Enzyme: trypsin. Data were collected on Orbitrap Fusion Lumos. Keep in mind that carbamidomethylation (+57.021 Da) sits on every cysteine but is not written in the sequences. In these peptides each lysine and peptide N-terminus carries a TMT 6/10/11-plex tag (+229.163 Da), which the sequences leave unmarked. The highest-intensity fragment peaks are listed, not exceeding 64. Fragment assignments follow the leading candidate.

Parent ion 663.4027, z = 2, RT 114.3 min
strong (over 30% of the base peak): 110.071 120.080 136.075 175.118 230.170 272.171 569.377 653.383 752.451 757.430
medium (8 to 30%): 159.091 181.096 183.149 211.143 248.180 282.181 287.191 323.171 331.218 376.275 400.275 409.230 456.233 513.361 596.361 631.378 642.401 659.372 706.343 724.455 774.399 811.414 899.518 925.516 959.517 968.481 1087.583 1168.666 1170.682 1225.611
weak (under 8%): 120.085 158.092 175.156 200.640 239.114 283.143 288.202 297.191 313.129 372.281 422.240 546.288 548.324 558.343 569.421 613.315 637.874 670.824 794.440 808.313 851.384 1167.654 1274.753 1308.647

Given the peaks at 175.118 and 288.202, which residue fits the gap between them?
Gap 113.084: leucine or isoleucine (L/I), residue mass 113.084.

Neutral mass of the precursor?
The m/z less the proton mass (1.00728), all multiplied by 2, is 1324.791 Da.

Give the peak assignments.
[(175.118, "y1 +R"), (288.202, "y2 +I"), (569.377, "y5 +PAL"), (287.191, "b1 +G"), (400.275, "b2 +L"), (513.361, "b3 +I"), (642.401, "b4 +E"), (757.430, "b5 +D"), (925.516, "b7 +PA"), (158.092, "y1-NH3"), (372.281, "a2"), (282.181, "PAL internal"), (230.170, "whole tag")]

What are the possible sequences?
GLIEDPALIR
Probability: 99%

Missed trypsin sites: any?
No missed sites.